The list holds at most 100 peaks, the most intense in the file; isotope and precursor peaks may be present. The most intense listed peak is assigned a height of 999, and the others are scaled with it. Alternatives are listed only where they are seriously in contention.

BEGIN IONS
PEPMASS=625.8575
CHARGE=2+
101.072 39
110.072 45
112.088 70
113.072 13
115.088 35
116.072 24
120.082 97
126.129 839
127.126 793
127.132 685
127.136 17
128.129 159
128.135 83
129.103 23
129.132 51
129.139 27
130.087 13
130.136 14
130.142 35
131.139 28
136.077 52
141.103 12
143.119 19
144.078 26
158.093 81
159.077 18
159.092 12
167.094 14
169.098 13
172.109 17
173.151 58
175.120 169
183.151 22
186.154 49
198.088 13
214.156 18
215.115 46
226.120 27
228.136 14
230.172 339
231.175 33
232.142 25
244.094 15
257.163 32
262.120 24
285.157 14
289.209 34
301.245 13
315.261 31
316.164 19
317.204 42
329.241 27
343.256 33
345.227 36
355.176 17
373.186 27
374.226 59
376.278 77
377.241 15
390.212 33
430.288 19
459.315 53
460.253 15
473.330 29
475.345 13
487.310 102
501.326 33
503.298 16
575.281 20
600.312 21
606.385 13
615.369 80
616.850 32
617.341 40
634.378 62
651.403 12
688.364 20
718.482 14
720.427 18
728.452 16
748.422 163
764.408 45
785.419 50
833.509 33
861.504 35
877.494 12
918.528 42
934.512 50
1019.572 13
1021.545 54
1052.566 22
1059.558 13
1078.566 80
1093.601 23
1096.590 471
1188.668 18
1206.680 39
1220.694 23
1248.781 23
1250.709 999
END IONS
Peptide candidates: {"(tmt)-SGIFNLGTGR": "99%"}
Formula: C52[13C]4H92N15[15N]O16 | Calculated monoisotopic mass: 1249.6982 Da | Intensity explained: 74% | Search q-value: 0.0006 | From protein: ADP-L-glycero-D-manno-heptose-6-epimerase (hldD, Q0KDH0) | Residues: 235-244 | Precursor neutral mass: 1249.700 Da | Stretches of unproven order: none
Ion assignments:
ion	m/z
Imm-R-NH3	112.088
Imm-F	120.082
tag reporter	126.129
tag reporter	127.126
tag reporter	127.132
tag reporter	127.136
tag reporter	128.129
tag reporter	128.135
tag reporter	129.132
tag reporter	129.139
tag reporter	130.136
tag reporter	130.142
tag reporter	131.139
y1-NH3	158.093
y1	175.120
y2-NH3	215.115
tag ion	230.172
tag ion isotope	231.175
y2	232.142
int. NLG	285.157
a1	289.209
y3-NH3	316.164
b1	317.204
y4-NH3	373.186
b2	374.226
y4	390.212
a3	459.315
b3	487.310
y5	503.298
y6-NH3	600.312
a4	606.385
parent-H2O(2+)	616.850
y6	617.341
b4	634.378
a5	720.427
b5	748.422
y7	764.408
a6	833.509
b6	861.504
y8	877.494
b7	918.528
y9	934.512
b8	1019.572
parent	1250.709

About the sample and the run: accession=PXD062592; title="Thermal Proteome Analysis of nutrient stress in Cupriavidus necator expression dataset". The material is from Cupriavidus necator H16. Sample conditions: strain: H16; material: cells. Protease: trypsin. Spectrometer: Q Exactive. Note that fragments of known charge are reported as if singly charged.